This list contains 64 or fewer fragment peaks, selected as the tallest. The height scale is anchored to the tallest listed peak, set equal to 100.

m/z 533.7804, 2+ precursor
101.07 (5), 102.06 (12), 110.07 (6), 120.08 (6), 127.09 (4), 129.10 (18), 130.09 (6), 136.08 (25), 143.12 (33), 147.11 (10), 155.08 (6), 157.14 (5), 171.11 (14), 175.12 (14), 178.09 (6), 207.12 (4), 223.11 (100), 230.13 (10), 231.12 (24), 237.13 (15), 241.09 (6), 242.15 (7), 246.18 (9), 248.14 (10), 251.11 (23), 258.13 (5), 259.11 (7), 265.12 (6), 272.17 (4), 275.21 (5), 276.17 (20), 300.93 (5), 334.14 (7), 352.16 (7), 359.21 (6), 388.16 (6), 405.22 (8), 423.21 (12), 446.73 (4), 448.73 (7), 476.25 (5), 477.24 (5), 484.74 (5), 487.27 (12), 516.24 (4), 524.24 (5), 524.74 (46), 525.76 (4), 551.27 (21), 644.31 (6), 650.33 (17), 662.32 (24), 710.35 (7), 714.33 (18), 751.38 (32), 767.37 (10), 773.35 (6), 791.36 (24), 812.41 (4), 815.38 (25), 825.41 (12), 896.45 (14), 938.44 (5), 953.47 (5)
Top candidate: GLAYEEEKK
Confidence in the match: leaning, 70%
Alternative assignments: something unlisted - doubtful, 30%
Observed mass: 1065.546 Da
Identified fragments: 147.11 y1, 275.21 y2, 825.41 y6, 896.45 y7, 448.73 y7(2+), 171.11 b2, 242.15 b3, 405.22 b4, 129.10 y1-H2O, 130.09 y1-NH3, 143.12 a2, 477.24 int(LAYE), 516.24 int(EEEK), 102.06 imm. E, 136.08 imm. Y

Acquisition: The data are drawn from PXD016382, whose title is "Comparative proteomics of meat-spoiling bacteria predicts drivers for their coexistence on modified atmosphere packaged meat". Peptides were produced with trypsin as the protease. Instrument: Q Exactive HF-X; fragmentation: HCD.